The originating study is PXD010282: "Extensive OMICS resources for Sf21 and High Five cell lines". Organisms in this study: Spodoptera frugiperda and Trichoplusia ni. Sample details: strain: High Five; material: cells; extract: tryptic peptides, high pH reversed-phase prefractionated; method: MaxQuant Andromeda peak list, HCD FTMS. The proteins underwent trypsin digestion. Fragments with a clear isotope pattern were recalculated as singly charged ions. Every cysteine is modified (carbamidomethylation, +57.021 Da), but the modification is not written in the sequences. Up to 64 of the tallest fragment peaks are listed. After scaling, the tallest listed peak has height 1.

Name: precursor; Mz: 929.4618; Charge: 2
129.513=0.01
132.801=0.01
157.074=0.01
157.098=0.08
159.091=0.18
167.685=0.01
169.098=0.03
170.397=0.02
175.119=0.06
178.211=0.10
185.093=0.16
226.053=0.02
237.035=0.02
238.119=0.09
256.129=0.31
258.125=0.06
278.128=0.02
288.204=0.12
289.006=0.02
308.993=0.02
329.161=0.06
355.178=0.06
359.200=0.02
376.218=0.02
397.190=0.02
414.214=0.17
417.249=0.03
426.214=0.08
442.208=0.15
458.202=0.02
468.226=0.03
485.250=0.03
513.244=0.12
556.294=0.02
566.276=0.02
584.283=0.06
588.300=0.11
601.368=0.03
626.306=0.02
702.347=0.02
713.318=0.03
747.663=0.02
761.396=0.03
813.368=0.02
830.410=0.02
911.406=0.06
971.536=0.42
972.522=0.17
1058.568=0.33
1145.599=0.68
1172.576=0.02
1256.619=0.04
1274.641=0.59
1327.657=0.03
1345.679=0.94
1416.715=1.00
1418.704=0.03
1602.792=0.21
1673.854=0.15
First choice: SPAWAAESSPLCALELR
Confidence: confident
PTMs: only the fixed ones; Formula: C81H128N22O26S; Monoisotopic mass: 1856.9091 Da; Matched intensity: 86%; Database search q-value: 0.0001
Fragment annotation: a2 157.098, imm W 159.091, internal PA 169.098, y1 175.119, b2 185.093, b3-H2O 238.119, b3 256.129, internal AW 258.125, y2 288.204, internal AWA 329.161, internal PAW 355.178, a4 414.214, y3 417.249, internal PAWA 426.214, b4 442.208, internal WAAE 458.202, a5 485.250, b5 513.244, b6-H2O 566.276, b6 584.283, y5 601.368, b7 713.318, y6 761.396, y8 971.536, y9 1058.568, y10 1145.599, y11-H2O 1256.619, y11 1274.641, y12-H2O 1327.657, y12 1345.679, y13 1416.715, y14 1602.792